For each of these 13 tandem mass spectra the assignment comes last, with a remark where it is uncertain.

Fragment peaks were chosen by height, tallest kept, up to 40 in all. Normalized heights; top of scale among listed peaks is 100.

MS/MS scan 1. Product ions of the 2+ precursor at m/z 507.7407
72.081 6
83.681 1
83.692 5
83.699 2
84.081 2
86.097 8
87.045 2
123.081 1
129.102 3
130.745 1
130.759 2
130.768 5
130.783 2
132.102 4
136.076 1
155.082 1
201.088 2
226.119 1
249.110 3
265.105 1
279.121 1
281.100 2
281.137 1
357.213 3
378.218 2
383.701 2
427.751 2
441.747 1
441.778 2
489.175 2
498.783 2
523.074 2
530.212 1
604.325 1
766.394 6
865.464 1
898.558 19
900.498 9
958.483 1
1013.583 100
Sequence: AEEAEQPGAL [0.65] / another sequence or form [0.35]
Interpreted peaks: y1 132.102, y4 357.213, b2 201.088, b5 530.212, imm L/I 86.097

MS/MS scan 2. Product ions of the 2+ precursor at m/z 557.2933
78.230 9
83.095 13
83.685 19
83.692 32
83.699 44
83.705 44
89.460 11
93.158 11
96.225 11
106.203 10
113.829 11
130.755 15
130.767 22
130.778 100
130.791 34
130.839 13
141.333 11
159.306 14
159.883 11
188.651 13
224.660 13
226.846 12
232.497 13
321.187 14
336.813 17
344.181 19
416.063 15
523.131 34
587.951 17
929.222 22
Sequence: none found

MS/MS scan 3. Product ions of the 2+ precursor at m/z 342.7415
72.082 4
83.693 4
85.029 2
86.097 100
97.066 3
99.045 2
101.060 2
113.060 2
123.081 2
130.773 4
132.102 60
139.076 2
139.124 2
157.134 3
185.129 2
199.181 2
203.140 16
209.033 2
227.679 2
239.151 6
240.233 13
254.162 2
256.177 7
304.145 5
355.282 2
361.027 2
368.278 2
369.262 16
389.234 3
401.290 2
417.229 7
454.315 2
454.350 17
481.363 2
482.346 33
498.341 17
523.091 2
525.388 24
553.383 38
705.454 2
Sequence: no peptide assigned

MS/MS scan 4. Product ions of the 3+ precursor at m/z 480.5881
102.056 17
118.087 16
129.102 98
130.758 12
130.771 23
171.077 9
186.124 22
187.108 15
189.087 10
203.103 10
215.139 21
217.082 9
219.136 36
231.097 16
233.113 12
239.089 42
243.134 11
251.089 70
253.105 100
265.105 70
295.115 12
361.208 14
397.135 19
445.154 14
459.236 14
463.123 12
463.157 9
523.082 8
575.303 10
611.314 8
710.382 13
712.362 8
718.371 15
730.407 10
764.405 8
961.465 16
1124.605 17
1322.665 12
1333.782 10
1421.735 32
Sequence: ESVGKGAVHDVKDV [0.99]
PTMs: none; Bonds covered: 7 of 13
Interpreted peaks: y1 118.087, y2 233.113, y3 361.208, y5 575.303, y6 712.362, y11 1124.605, b2 217.082, b13 1322.665, b7-H2O 611.314, b8-H2O 710.382, a1 102.056, a2 189.087

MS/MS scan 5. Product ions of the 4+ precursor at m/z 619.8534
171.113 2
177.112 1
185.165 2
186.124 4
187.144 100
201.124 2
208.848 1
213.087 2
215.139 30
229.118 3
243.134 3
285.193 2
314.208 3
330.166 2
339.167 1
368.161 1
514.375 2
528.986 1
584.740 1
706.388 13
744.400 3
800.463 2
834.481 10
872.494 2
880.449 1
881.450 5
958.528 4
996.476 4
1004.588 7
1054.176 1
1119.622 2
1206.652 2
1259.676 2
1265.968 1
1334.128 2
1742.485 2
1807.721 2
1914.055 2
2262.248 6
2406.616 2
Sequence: TLVTRTQGTKIASDGLKGRVFEV [0.90]
PTMs: none; Bonds covered: 9 of 22
Interpreted peaks: y6 706.388, y7 834.481, y9 1004.588, y10 1119.622, y11 1206.652, y21 2262.248, b2 215.139, b3 314.208, b7 800.463, b9 958.528, y2-H2O 229.118, y12-H2O 1259.676, a2 187.144, int(GL) 171.113, int(KG) 186.124, int(VT) 201.124

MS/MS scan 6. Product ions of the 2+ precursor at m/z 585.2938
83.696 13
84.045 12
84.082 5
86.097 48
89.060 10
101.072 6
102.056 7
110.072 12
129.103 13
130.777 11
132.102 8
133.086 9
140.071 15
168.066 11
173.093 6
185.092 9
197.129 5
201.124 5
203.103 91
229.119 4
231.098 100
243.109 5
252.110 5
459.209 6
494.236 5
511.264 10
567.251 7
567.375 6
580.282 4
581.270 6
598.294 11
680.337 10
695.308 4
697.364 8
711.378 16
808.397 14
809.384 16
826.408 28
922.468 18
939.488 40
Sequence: TELDLSHNQL [0.95]
PTMs: none; Bonds covered: 6 of 9
Interpreted peaks: y1 132.102, y4 511.264, y5 598.294, y6 711.378, y7 826.408, y8 939.488, b2 231.098, b4 459.209, y4-NH3 494.236, y5-H2O 580.282, y5-NH3 581.270, y7-H2O 808.397, y7-NH3 809.384, y8-NH3 922.468, a2 203.103, int(LS) 201.124, int(LD) 229.119, int(NQ) 243.109, int(HN) 252.110, imm E-H2O 84.045, imm L/I 86.097, imm Q 101.072, imm E 102.056, imm H 110.072

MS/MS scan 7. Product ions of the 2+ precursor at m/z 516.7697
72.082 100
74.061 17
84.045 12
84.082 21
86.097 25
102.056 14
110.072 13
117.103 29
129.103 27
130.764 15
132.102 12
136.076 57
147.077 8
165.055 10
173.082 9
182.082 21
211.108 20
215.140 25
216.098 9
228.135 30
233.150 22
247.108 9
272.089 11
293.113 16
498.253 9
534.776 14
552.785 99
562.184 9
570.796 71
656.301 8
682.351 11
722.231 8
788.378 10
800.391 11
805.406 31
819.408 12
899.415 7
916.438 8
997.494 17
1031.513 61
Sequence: VQDKNTNTL [0.75] / another sequence or form [0.25]
Interpreted peaks: y1 132.102, y2 233.150, y7 805.406, b2 228.135, b7 800.391, y2-H2O 215.140, y7-NH3 788.378, y8-NH3 916.438, b2-NH3 211.108, imm V 72.082, imm T 74.061, imm Q-NH3 84.045, imm K-NH3 84.082, imm L/I 86.097

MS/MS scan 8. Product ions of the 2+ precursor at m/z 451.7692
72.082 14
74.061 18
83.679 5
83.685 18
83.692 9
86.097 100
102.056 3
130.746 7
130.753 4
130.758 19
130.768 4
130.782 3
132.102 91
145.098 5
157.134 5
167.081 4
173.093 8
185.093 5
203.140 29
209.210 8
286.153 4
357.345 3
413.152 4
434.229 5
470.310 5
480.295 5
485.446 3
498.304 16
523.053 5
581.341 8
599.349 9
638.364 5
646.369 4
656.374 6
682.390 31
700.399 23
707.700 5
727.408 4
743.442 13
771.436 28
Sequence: ERLVTTAL [0.90]
PTMs: none; Bonds covered: 5 of 7
Interpreted peaks: y1 132.102, y2 203.140, b2 286.153, b4 498.304, b5 599.349, b6 700.399, b7 771.436, b4-H2O 480.295, b5-H2O 581.341, b6-H2O 682.390, a1 102.056, a4 470.310, a7 743.442, int(TA-CO) 145.098, int(TA) 173.093, imm V 72.082, imm T 74.061, imm L/I 86.097

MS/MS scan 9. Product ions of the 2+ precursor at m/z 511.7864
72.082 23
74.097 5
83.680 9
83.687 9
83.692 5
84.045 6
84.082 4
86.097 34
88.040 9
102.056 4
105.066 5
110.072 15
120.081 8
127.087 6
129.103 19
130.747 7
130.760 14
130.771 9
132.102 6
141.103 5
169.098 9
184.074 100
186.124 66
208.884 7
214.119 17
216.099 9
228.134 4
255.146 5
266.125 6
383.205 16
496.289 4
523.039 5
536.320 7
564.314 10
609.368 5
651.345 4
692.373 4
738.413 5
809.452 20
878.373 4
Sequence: NVAELLHQV [0.95]
PTMs: none; Bonds covered: 5 of 8
Interpreted peaks: y3 383.205, y4 496.289, y5 609.368, y6 738.413, y7 809.452, b2 214.119, y2-H2O 228.134, a2 186.124, int(HQ) 266.125, imm V 72.082, imm E-H2O 84.045, imm L/I 86.097, imm E 102.056, imm H 110.072

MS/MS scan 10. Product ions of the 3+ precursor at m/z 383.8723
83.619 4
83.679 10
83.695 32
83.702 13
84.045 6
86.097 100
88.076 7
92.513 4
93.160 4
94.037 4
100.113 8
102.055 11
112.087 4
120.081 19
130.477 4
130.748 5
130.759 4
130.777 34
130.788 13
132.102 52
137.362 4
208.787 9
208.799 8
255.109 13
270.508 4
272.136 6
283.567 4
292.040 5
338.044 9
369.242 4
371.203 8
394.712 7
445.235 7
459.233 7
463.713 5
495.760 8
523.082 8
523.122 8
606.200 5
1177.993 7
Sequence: unidentified

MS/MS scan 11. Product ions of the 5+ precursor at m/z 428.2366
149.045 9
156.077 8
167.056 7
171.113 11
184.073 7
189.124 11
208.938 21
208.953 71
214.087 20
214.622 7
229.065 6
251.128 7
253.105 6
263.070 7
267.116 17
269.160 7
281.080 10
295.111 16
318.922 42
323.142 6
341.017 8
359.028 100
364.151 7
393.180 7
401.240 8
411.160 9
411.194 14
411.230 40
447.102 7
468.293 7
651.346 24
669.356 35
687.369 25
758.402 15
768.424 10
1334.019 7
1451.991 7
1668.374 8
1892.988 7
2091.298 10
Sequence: none found

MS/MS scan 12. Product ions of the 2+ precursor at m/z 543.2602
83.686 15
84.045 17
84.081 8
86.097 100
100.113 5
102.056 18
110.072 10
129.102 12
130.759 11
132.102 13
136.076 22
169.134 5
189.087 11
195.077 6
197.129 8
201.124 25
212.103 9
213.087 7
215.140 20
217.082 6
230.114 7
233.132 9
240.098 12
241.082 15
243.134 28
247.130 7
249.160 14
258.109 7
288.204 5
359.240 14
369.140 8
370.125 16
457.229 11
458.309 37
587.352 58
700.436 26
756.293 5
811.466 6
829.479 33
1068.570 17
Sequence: [Gln->pyro-Glu]-QEEEEGLRL [0.95]
PTMs: cyclisation to pyroglutamate on the N-terminus; Bonds covered: 6 of 8
Interpreted peaks: y1 132.102, y2 288.204, y4 458.309, y5 587.352, b2 241.082, b3 370.125, a1 84.045, a2 213.087, imm L/I 86.097, imm E 102.056

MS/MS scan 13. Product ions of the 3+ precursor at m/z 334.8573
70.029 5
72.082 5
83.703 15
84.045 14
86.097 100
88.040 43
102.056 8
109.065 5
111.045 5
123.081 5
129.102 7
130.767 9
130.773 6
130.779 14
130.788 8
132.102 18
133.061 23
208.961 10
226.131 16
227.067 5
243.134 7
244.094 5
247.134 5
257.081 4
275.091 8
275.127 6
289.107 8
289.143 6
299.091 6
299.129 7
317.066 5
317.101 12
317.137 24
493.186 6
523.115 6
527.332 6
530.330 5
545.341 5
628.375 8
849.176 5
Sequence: no peptide assigned

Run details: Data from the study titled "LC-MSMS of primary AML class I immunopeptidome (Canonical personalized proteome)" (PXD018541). The sample analysed here came from Homo sapiens. Digestion enzyme: none used. Instrument = Q Exactive HF.